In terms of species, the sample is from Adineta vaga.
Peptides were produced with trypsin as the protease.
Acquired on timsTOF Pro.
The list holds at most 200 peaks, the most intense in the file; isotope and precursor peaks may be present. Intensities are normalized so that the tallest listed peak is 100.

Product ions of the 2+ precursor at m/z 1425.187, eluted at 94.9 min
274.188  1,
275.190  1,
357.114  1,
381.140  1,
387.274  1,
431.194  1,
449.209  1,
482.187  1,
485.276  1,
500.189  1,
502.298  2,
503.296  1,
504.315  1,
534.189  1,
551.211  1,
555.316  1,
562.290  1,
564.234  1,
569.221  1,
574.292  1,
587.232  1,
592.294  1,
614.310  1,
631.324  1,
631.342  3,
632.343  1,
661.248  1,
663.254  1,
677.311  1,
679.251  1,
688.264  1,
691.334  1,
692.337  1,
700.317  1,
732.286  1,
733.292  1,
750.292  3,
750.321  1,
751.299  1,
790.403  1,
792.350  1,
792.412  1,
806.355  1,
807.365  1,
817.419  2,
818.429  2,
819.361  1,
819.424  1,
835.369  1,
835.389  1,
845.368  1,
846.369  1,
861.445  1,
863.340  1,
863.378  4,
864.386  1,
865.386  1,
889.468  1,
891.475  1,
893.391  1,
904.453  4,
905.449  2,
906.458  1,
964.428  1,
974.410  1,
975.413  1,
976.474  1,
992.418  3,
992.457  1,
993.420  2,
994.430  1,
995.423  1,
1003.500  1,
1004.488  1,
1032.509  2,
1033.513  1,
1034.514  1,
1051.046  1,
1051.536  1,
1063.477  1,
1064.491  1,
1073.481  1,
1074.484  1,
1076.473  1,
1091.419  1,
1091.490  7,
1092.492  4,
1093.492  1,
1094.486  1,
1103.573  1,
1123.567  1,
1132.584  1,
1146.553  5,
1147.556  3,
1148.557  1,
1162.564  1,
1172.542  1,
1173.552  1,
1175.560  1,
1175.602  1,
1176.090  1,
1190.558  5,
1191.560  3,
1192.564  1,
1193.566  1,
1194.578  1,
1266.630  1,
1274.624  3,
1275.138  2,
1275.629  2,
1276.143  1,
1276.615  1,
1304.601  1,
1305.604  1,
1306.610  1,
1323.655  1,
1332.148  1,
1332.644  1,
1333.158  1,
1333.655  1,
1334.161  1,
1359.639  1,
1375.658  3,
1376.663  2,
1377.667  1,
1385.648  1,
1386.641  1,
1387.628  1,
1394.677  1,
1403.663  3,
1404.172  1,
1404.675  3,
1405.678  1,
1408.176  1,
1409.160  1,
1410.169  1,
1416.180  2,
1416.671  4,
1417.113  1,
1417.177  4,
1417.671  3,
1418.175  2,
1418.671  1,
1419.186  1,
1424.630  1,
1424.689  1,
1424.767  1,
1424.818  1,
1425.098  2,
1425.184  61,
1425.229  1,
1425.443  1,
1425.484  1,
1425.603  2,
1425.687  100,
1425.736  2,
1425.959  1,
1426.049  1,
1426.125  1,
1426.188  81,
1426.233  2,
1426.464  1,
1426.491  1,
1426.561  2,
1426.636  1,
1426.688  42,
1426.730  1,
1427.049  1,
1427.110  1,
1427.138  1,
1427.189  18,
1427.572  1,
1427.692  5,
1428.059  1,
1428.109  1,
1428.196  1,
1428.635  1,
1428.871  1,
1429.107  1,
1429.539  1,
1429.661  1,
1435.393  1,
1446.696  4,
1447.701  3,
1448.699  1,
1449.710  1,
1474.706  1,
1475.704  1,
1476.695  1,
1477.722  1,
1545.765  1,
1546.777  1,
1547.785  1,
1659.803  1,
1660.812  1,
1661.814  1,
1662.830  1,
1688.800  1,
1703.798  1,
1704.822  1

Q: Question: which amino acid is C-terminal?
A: R, that is, arginine.

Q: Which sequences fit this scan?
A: ADDPTSYLEVVNVATQNQSWEDLVR 0.99

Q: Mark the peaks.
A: 274.188 = y2 | 387.274 = y3 | 502.298 = y4 | 631.342 = y5 | 817.419 = y6 | 904.453 = y7 | 1032.509 = y8 | 1146.553 = y9 | 1274.624 = y10 | 1375.658 = y11 | 1446.696 = y12 | 1545.765 = y13 | 1659.803 = y14 | 1332.148 = y23++ | 587.232 = b6 | 750.292 = b7 | 863.378 = b8 | 992.418 = b9 | 1091.490 = b10 | 1190.558 = b11 | 1304.601 = b12 | 1403.663 = b13 | 1474.706 = b14 | 1703.798 = b16 | 485.276 = y4-NH3 | 614.310 = y5-NH3 | 1429.661 = y12-NH3 | 1123.567 = y19-NH3++ | 381.140 = b4-H2O | 482.187 = b5-H2O | 569.221 = b6-H2O | 732.286 = b7-H2O | 845.368 = b8-H2O | 974.410 = b9-H2O | 1073.481 = b10-H2O | 1172.542 = b11-H2O | 1385.648 = b13-H2O | 835.389 = a8 | 964.428 = a9 | 1162.564 = a11 | 1416.180 = prec-H2O++ | 1416.671 = prec-NH3++ | 1425.184 = prec++ | 562.290 = internal-PTSYL | 691.334 = internal-PTSYLE | 275.190 = y2 M+1 | 632.343 = y5 M+1 | 692.337 = internal-PTSYLE M+1 | 733.292 = b7-H2O M+1 | 751.299 = b7 M+1 | 818.429 = y6 M+1 | 846.369 = b8-H2O M+1 | 864.386 = b8 M+1 | 865.386 = b8 M+2 | 905.449 = y7 M+1 | 906.458 = y7 M+2 | 975.413 = b9-H2O M+1 | 993.420 = b9 M+1 | 994.430 = b9 M+2 | 1033.513 = y8 M+1 | 1034.514 = y8 M+2 | 1074.484 = b10-H2O M+1 | 1092.492 = b10 M+1 | 1093.492 = b10 M+2 | 1094.486 = b10 M+3 | 1147.556 = y9 M+1 | 1148.557 = y9 M+2 | 1173.552 = b11-H2O M+1 | 1191.560 = b11 M+1 | 1192.564 = b11 M+2 | 1193.566 = b11 M+3 | 1275.629 = y10 M+1 | 1305.604 = b12 M+1 | 1306.610 = b12 M+2 | 1332.644 = y23++ M+1 | 1376.663 = y11 M+1 | 1377.667 = y11 M+2 | 1386.641 = b13-H2O M+1 | 1404.675 = b13 M+1 | 1405.678 = b13 M+2 | 1417.177 = prec-NH3++ M+1 | 1417.671 = prec-NH3++ M+2 | 1418.175 = prec-NH3++ M+3 | 1447.701 = y12 M+1 | 1448.699 = y12 M+2 | 1449.710 = y12 M+3 | 1475.704 = b14 M+1 | 1476.695 = b14 M+2 | 1546.777 = y13 M+1 | 1547.785 = y13 M+2 | 1660.812 = y14 M+1 | 1661.814 = y14 M+2 | 1662.830 = y14 M+3

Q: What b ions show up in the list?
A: b6, b7, b8, b9, b10, b11, b12, b13, b14 and b16.

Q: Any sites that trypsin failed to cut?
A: No site was missed.

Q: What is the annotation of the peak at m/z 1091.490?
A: The ion at m/z 1091.490 is b10, corresponding to the first 10 residues (ADDPTSYLEV), charge 1+.